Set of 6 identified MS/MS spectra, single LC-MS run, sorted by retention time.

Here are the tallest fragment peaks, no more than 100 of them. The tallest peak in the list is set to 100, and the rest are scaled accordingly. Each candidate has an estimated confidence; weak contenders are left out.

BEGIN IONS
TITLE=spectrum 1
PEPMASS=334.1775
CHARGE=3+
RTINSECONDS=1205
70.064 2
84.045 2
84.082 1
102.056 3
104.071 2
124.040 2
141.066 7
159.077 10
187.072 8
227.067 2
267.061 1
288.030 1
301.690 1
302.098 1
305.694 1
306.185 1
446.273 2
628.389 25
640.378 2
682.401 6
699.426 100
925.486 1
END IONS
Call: GEDPRVTRA (probable, 95%)
Error: +0.9 ppm
Source protein: Guanine nucleotide-binding protein G(s) subunit alpha isoforms short (GNAS, P63092)
Order taken from the database: G1-E2, V6-A9
Fragment annotation:
mz,ion
70.064,imm P
84.045,imm E-H2O
102.056,imm E
159.077,a2
187.072,b2
301.690,y5^2+
302.098,b3
446.273,y4
682.401,y6-NH3
699.426,y6
925.486,y8-H2O

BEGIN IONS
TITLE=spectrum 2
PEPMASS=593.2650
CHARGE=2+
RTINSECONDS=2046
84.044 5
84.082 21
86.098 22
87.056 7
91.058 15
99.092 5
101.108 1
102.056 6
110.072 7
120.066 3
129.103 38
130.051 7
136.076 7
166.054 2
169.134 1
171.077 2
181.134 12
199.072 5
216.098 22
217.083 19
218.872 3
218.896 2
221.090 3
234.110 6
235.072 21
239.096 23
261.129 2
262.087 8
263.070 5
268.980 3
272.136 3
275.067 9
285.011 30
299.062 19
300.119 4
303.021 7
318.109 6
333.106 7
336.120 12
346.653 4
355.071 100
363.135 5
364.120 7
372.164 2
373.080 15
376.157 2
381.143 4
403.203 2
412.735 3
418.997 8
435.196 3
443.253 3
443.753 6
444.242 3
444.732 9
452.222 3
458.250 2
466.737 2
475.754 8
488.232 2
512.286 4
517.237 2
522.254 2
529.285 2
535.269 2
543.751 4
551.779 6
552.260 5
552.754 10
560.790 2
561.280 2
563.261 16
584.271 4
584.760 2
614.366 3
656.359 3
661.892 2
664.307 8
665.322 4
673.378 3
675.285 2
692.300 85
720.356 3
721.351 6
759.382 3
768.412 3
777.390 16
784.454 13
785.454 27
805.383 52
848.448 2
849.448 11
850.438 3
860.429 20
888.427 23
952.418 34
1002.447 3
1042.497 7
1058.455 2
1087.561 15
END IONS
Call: RDYQELM[Oxidation]NT (confident, 98%)
Error: +1.9 ppm
Source protein: Keratin, type II cytoskeletal 1 (KRT1, P04264)
Order taken from the database: R1-D2
Fragment annotation:
mz,ion
84.044,imm E-H2O
86.098,imm L/I
87.056,imm N
102.056,y1-H2O
120.066,y1
136.076,imm Y
216.098,y2-H2O
217.083,y2-NH3
234.110,y2
272.136,b2
346.653,b5^2+
363.135,y3-H2O
364.120,y3-NH3
381.143,y3
403.203,b6^2+
435.196,b3
563.261,b4
584.760,precursor-NH3^2+
664.307,a5
675.285,b5-NH3
692.300,b5
777.390,a6
805.383,b6
888.427,b7-CH4SO
952.418,b7

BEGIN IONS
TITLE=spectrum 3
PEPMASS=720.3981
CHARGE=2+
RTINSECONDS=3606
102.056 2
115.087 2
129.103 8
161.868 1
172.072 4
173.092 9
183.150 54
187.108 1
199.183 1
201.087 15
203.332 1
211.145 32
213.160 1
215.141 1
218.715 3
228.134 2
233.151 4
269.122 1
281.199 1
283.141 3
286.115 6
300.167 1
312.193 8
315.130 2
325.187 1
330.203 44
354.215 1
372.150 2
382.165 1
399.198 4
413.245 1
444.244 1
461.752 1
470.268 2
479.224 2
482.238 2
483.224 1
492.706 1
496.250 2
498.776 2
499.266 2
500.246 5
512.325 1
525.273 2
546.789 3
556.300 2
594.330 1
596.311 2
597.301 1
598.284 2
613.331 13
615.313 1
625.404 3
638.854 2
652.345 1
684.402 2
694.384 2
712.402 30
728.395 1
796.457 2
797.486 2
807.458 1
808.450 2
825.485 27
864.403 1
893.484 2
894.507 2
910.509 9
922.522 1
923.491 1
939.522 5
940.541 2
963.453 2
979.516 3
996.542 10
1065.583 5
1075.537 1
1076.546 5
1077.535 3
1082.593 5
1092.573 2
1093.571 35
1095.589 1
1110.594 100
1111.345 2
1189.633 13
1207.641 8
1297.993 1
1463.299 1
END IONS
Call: AENGKLVINGNPIT (confident, 99%)
Error: +2.5 ppm
Source protein: Glyceraldehyde-3-phosphate dehydrogenase (GAPDH, P04406)
Order taken from the database: A1-E2, I13-T14
Fragment annotation:
mz,ion
102.056,y1-H2O
172.072,int. NG
173.092,a2
183.150,int. PI-CO
201.087,b2
211.145,int. PI
213.160,int. LV
215.141,y2-H2O
228.134,int. IN
233.151,y2
269.122,int. GNP
286.115,int. NGN
300.167,int. NGK
312.193,y3-H2O
315.130,b3
325.187,int. NPI
330.203,y3
372.150,b4
399.198,int. INGN
413.245,b8^2+
444.244,y4
461.752,b9-NH3^2+
470.268,b9^2+
482.238,b5-H2O
483.224,b5-NH3
498.776,b10^2+
500.246,b5
546.789,b11-H2O^2+
596.311,b6-NH3
597.301,y6-H2O
598.284,y6-NH3
613.331,b6
615.313,y6
652.345,b13-NH3^2+
684.402,a7
694.384,b7-H2O
712.402,b7
728.395,y7
797.486,a8
807.458,b8-H2O
808.450,b8-NH3
825.485,b8
922.522,y9-H2O
939.522,b9
940.541,y9
979.516,b10-NH3
996.542,b10
1082.593,a11
1092.573,b11-H2O
1093.571,b11-NH3
1110.594,b11
1189.633,b12-H2O
1207.641,b12

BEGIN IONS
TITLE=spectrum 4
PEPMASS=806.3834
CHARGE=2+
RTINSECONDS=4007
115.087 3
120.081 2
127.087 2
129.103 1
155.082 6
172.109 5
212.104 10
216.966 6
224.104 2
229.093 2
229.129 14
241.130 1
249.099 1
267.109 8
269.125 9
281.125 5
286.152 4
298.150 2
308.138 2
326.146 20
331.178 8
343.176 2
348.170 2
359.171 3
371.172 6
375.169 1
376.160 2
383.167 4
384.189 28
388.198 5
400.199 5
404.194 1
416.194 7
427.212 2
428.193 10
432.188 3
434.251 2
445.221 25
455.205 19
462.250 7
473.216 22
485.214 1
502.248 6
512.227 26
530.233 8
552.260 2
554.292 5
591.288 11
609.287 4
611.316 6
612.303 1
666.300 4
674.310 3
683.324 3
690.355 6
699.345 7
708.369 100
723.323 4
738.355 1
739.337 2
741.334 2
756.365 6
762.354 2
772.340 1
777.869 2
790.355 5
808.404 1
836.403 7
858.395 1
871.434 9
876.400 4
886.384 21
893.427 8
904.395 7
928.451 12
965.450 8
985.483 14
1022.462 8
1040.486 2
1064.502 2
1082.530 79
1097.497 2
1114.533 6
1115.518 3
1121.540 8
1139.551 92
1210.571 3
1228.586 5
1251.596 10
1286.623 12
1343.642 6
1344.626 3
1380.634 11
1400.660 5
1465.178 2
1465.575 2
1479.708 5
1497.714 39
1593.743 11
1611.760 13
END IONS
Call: GGPGGFGPGGYPGGIHEV (confident, 99%)
Error: +2.8 ppm
Source protein: Keratin, type II cytoskeletal 2 epidermal (KRT2, P35908)
Order taken from the database: G14-I15, E17-V18
Fragment annotation:
mz,ion
120.081,imm F
127.087,int. GP-CO
155.082,int. GP
212.104,b3
241.130,a4
249.099,int. HE-H2O
267.109,int. HE
269.125,b4
298.150,a5
308.138,b5-H2O
326.146,b5
359.171,int. PGGF
375.169,int. PGGY
384.189,y3
416.194,int. PGGFG
445.221,a6
455.205,b6-H2O
462.250,int. PGGIH
473.216,b6
512.227,b7-H2O
530.233,b7
554.292,y5
591.288,int. PGGIHE
611.316,y6
666.300,b9-H2O
674.310,b16-H2O^2+
683.324,b16^2+
690.355,y7-H2O
708.369,y7
723.323,b10-H2O
741.334,b10
777.869,y17^2+
871.434,y8
876.400,a11
886.384,b11-H2O
904.395,b11
928.451,y9
985.483,y10
1082.530,y11
1121.540,y12-H2O
1139.551,y12
1210.571,b15-H2O
1228.586,b15
1286.623,y13
1343.642,y14
1400.660,y15
1479.708,y16-H2O
1497.714,y16
1611.760,precursor

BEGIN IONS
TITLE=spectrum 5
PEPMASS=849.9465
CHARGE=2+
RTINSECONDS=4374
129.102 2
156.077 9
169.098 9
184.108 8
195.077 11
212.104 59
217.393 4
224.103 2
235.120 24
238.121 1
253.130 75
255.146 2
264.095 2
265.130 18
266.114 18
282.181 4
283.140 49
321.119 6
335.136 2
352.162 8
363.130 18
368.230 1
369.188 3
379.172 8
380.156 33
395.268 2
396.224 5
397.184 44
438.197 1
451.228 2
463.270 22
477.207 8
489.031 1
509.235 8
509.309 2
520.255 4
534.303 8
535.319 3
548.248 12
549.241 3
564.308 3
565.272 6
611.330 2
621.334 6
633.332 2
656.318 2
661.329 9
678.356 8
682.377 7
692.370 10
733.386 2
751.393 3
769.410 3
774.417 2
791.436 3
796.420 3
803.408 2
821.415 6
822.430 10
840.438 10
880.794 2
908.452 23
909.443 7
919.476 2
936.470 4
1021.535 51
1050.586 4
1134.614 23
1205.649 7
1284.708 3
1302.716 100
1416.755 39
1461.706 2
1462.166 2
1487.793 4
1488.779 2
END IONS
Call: NPANPAILSEASAPIPH (confident, 99%)
Error: +2.8 ppm
Source protein: Syntenin-1 (SDCBP, O00560)
Order taken from the database: N1-P2, P14-I15
Fragment annotation:
mz,ion
156.077,y1
169.098,int. PA
184.108,a2
195.077,b2-NH3
212.104,b2
235.120,y2-H2O
253.130,y2
255.146,a3
265.130,b3-H2O
266.114,b3-NH3
282.181,int. PAI
283.140,b3
369.188,a4
379.172,b4-H2O
380.156,b4-NH3
395.268,int. PAIL
396.224,int. NPAI
397.184,b4
451.228,int. PANPA
463.270,y4
477.207,b5-NH3
534.303,y5
548.248,b6-NH3
565.272,b6
621.334,y6
661.329,b7-NH3
678.356,b7
692.370,y7
774.417,b8-NH3
791.436,b8
803.408,y8-H2O
821.415,y8
908.452,y9
1021.535,y10
1134.614,y11
1205.649,y12
1284.708,y13-H2O
1302.716,y13
1416.755,y14
1487.793,y15

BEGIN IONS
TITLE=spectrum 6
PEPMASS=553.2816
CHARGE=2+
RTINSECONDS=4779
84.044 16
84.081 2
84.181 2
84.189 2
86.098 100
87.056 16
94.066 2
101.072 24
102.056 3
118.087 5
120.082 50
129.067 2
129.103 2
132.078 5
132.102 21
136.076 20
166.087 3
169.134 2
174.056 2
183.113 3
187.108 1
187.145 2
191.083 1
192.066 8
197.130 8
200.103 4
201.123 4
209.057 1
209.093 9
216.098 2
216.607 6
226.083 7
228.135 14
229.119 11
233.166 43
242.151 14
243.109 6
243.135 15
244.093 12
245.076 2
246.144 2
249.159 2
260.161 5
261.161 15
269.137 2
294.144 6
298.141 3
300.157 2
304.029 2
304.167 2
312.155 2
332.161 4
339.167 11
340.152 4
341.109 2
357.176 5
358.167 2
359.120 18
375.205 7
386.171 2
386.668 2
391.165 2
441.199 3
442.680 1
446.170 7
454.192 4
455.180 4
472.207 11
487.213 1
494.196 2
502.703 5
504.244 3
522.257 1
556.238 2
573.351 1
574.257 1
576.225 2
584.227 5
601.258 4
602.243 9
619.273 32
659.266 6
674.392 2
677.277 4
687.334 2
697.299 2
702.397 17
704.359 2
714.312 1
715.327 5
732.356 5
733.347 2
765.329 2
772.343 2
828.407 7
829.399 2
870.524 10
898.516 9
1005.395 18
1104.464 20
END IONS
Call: FLNEDLNQL (confident, 98%)
Error: +3.2 ppm
Source protein: Nucleolar complex protein 3 homolog (NOC3L, Q8WTT2)
Order taken from the database: F1-L2
Fragment annotation:
mz,ion
84.044,imm E-H2O
86.098,imm L/I
87.056,imm N
101.072,imm Q
102.056,imm E
120.082,imm F
132.102,y1
201.123,int. DL-CO
216.098,int. NE-CO
226.083,int. NE-H2O
228.135,int. LN
229.119,int. DL
233.166,a2
242.151,y2-H2O
243.109,int. NQ
243.135,y2-NH3
244.093,int. NE
245.076,int. ED
260.161,y2
261.161,b2
341.109,int. NED-H2O
357.176,y3-NH3
359.120,int. NED
375.205,b3
472.207,int. LNED
487.213,b4-NH3
504.244,b4
601.258,b5-H2O
602.243,b5-NH3
619.273,b5
704.359,a6
715.327,b6-NH3
732.356,b6

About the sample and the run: The sample was sourced from Homo sapiens. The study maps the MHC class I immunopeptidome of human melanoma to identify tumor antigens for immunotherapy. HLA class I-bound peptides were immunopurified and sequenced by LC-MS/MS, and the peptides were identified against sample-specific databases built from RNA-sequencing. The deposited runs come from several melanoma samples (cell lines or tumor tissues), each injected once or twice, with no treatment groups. Sample details: extract: MHC class I immunoprecipitated peptides. Was there a digestion step? No, the peptides were measured without protease treatment. Recorded on orbitrap.